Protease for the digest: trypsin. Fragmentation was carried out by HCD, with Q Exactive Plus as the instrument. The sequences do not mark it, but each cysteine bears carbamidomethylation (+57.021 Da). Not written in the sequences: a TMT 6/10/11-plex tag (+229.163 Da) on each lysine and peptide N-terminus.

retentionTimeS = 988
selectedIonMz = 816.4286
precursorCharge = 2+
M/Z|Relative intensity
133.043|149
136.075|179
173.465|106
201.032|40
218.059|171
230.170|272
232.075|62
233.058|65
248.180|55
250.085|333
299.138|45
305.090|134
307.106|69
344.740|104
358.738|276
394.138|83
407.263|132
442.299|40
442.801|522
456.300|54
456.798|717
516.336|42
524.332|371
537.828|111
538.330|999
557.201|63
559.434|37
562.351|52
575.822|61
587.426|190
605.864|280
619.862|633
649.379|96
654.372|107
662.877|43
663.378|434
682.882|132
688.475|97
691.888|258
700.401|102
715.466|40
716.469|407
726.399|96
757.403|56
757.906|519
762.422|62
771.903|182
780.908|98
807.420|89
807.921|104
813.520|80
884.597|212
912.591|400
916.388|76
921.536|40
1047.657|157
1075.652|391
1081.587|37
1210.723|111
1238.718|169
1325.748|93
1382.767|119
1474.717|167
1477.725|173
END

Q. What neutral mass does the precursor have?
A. Neutral mass: 1630.843 Da; formula: (m/z − 1.00728) × 2.

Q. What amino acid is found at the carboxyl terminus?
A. Alanine, A.

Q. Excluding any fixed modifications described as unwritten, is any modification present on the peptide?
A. No.

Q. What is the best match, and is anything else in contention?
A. KEPVYYSGCA, near certain

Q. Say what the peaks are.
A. imm. C(cam) (133.043); imm. Y (136.075); int(GC) (218.059); intact tag (230.170); y2-H2O+ (232.075); y2+ (250.085); int(SGC) (305.090); y3+ (307.106); y4+ (394.138); b5++ (538.330); y5+ (557.201); a1+ (559.434); b1+ (587.426); b6++ (619.862); b7-H2O++ (654.372); b7++ (663.378); b8-H2O++ (682.882); a2+ (688.475); b8++ (691.888); b2+ (716.469); b9++ (771.903); precursor-H2O++ (807.420); precursor-NH3++ (807.921); b3+ (813.520); a4+ (884.597); b4+ (912.591); y8+ (916.388); a5+ (1047.657); b5+ (1075.652); a6+ (1210.723); b6+ (1238.718); b7+ (1325.748); b8+ (1382.767)

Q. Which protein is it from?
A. Uncharacterized protein (CTHT_0066560, G0SGJ6, Chaetomium thermophilum), residues 313 to 322.